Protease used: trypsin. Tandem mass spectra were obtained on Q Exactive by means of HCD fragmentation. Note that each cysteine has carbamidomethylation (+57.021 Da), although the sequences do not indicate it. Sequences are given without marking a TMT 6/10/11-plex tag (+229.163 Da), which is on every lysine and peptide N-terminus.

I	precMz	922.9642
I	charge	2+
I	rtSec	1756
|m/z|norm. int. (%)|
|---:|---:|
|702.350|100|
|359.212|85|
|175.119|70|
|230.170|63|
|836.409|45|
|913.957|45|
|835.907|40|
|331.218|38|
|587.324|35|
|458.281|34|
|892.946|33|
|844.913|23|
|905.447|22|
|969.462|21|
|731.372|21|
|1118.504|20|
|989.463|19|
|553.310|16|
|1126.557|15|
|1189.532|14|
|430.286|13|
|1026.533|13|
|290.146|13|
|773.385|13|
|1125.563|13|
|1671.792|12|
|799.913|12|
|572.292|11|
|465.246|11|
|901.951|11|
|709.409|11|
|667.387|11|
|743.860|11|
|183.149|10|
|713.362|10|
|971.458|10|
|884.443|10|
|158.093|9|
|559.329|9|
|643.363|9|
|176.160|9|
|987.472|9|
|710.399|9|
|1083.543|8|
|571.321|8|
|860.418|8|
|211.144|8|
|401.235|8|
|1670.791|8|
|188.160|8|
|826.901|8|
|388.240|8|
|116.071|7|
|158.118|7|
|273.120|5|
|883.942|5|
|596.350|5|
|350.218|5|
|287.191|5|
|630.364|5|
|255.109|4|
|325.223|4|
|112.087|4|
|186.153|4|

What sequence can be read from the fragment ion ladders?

Precursor m/z 922.9642 at 2+ works out to 1843.914 Da neutral mass.

y ladder as read from the C-terminus, with water plus a proton (19.018) as the base:
y1 175.119: +156.101 = R
y2 290.146: +115.027 = D
y4 559.329: +269.183 = a gap that could be L/I + R
The whole peptide (MH+) lies 1285.59 above the last y ion, matching an unread stretch

b series, N-terminal end first, starting from the mass of a proton (1.007):
b1 359.212: +358.205 = E with the terminal +229.16
b2 458.281: +99.069 = V
b3 587.324: +129.043 = E
b4 702.350: +115.026 = D
b5 773.385: +71.035 = A
b6 860.418: +87.033 = S
b7 989.463: +129.045 = E
b8 1118.504: +129.041 = E
b9 1189.532: +71.028 = A

Given the precursor mass, the b ion at 1189.532 and the y ion at 559.329 break bonds that are 97.07 apart: P

Sequence with mass gaps: EVEDASEEAP<gap 269.183>DR.

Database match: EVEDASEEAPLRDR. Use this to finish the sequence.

The gap of 269.183 is LR, calculated 269.185.
Peptide mass: 1843.911 Da (calculated).

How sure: 0.99
Ion assignments: 112.09 Imm-R-NH3 | 158.09 y1-NH3 | 175.12 y1 | 183.15 int(PL-CO) | 211.14 int(PL) | 230.17 whole tag | 273.12 y2-NH3 | 290.15 y2 | 331.22 a1 | 359.21 b1 | 430.29 a2 | 458.28 b2 | 559.33 y4 | 572.29 y10^2+ | 587.32 b3 | 702.35 b4 | 709.41 y6-H2O | 710.40 y6-NH3 | 743.86 y13^2+ | 773.39 b5 | 826.90 b13-H2O^2+ | 835.91 b13^2+ | 836.41 b13^2+ iso1 | 860.42 b6 | 913.96 p-H2O^2+ | 971.46 b7-H2O | 989.46 b7 | 1118.50 b8 | 1125.56 y10-H2O | 1126.56 y10-NH3 | 1189.53 b9